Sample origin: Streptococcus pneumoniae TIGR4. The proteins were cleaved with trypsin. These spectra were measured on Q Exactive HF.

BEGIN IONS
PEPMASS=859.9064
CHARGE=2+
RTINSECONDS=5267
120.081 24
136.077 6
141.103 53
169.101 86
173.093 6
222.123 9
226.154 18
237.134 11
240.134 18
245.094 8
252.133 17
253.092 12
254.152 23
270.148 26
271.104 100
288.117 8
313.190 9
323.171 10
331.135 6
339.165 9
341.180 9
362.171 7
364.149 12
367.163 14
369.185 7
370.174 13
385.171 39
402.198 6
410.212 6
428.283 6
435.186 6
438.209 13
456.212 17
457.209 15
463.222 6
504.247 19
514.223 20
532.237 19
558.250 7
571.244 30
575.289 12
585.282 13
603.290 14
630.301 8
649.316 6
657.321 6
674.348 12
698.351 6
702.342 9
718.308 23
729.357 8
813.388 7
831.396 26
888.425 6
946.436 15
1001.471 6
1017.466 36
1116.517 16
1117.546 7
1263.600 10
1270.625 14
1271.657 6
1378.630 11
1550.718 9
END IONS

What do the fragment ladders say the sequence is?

The precursor appears at m/z 859.9064 with charge 2+; its neutral mass is 1717.798 Da.

The y ions, taken from the C-terminus, build up from water plus a proton (19.018):
y2 271.104: +252.086 = a gap, perhaps D + H
y3 370.174: +99.070 = V
y4 457.209: +87.035 = S
y5 514.223: +57.014 = G
y6 571.244: +57.021 = G
y7 718.308: +147.064 = F
y8 831.396: +113.088 = L/I
y9 946.436: +115.040 = D
y10 1017.466: +71.030 = A
y11 1116.517: +99.051 = V
y12 1263.600: +147.083 = F
y13 1378.630: +115.030 = D
y15 1550.718: +172.088 = a gap, perhaps A + T
How far from the last y ion to MH+? 168.09 = a gap, perhaps A + P

Here is the b series, read from the N-terminus and starting from a proton (1.007):
b ion 240.134: +239.127 = a stretch that the mass alone does not identify
b ion 341.180: +101.046 = T
b ion 456.212: +115.032 = D
b ion 702.342: +246.130 = a gap, perhaps F + V
b ion 888.425: +186.083 = a gap, perhaps W, or A + D, or E + G, or S + V

Joining the ladders at b 240.134 and y 1550.718: 71.04 = A

The steps fix [gap 168.09]ATDFVADLFGGSV[gap 252.086], where a mass stands for residues that they leave open. L = Leu or Ile.

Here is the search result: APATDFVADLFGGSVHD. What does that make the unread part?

168.09: AP, 168.090 by calculation
252.086: HD, 252.086 by calculation
The whole peptide comes to 1717.795 Da, against 1717.798 measured.

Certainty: confident
Ions assigned: [(271.104, "y2+"), (370.174, "y3+"), (457.209, "y4+"), (514.223, "y5+"), (571.244, "y6+"), (718.308, "y7+"), (831.396, "y8+"), (946.436, "y9+"), (1017.466, "y10+"), (1116.517, "y11+"), (1263.600, "y12+"), (1378.630, "y13+"), (1550.718, "y15+"), (240.134, "b3+"), (341.180, "b4+"), (456.212, "b5+"), (702.342, "b7+"), (888.425, "b9+"), (253.092, "y2-H2O+"), (813.388, "y8-H2O+"), (222.123, "b3-H2O+"), (323.171, "b4-H2O+"), (141.103, "a2+"), (313.190, "a4+"), (674.348, "a7+"), (173.093, "int. AT"), (237.134, "int. VH"), (288.117, "int. ATD"), (362.171, "int. DFV"), (364.149, "int. TDF"), (385.171, "int. PATD"), (435.186, "int. ATDF"), (463.222, "int. TDFV"), (532.237, "int. PATDF"), (120.081, "imm. F")]